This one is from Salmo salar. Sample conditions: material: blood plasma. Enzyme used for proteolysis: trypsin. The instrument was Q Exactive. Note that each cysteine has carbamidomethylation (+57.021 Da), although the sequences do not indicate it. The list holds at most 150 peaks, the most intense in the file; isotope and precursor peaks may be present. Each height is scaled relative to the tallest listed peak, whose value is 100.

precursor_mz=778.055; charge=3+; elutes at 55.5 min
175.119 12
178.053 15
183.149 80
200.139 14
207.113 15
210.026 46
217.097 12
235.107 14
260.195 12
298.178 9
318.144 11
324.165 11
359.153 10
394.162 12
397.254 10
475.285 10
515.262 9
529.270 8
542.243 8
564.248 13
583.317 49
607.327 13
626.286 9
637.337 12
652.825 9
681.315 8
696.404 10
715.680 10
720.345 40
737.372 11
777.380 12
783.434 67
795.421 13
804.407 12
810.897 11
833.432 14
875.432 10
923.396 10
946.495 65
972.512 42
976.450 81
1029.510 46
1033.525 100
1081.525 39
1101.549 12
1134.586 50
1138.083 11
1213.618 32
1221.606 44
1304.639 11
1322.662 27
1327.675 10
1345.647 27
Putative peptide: VAPLSEDFKGQMGPAAEEAKQ(deam)K (confidence 85%); or something else (confidence 15%)
Mods: deamidation on Q21; Elemental formula: C101H162N26O35S; Monoisotopic mass: 2331.1417 Da; Share of listed intensity explained: 28%; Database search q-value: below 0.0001
Peak annotations: 475.29 is y4 | 804.41 is y7 | 875.43 is y8 | 972.51 is y9 | 1029.51 is y10 | 515.26 is y10 2+ | 1345.65 is y13 | 737.37 is y14 2+ | 810.90 is y15 2+ | 976.45 is y18 2+ | 1081.53 is y20 2+ | 720.35 is b14-H2O 2+ | 542.24 is int PLSED